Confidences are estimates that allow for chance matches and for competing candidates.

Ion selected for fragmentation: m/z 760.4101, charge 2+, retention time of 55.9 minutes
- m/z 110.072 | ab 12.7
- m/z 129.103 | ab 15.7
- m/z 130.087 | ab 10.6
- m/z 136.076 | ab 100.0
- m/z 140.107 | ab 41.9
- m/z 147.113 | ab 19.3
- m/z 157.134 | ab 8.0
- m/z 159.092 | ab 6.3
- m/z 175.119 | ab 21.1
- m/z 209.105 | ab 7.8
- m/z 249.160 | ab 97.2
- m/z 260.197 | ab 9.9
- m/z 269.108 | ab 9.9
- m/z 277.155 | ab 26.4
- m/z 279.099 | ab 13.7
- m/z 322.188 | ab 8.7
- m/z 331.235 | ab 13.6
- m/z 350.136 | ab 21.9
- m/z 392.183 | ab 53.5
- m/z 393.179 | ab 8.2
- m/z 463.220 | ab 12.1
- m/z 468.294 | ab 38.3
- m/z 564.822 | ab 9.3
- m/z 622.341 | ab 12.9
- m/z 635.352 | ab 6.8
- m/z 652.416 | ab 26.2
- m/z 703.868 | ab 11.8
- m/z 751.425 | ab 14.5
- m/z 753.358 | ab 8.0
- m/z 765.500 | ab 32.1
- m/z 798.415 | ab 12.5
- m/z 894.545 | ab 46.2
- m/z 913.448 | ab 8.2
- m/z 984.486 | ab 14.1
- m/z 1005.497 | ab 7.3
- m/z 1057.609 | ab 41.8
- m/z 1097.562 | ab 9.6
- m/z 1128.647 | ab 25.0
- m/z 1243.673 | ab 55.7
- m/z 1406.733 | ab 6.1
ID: LYDAYELK(prop)HALK (prob. 0.90)
Mods: propionylation on K8; Residues the ladder does not order: none
Fragment ions: 110.072 [immonium H] | 129.103 [y1-18] | 130.087 [y1-17] | 136.076 [immonium Y] | 147.113 [y1] | 209.105 [internal-HA] | 249.160 [a2] | 260.197 [y2] | 277.155 [b2] | 279.099 [internal-YD] | 322.188 [internal-K(prop)H] | 331.235 [y3] | 350.136 [internal-YDA] | 392.183 [b3] | 463.220 [b4] | 468.294 [y4] | 564.822 [y9^2+] | 622.341 [y10^2+] | 652.416 [y5] | 703.868 [y11^2+] | 765.500 [y6] | 894.545 [y7] | 1057.609 [y8] | 1128.647 [y9] | 1243.673 [y10] | 1406.733 [y11]

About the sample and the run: This sample is of Homo sapiens origin. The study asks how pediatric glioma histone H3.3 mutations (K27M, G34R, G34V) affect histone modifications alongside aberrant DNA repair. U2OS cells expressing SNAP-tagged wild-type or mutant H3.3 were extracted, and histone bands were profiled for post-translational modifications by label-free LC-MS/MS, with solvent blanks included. Sample conditions: strain: U2OS; material: cells (histone gel bands from total extract). enzyme=trypsin. Instrument and fragmentation method: Q Exactive HF, HCD.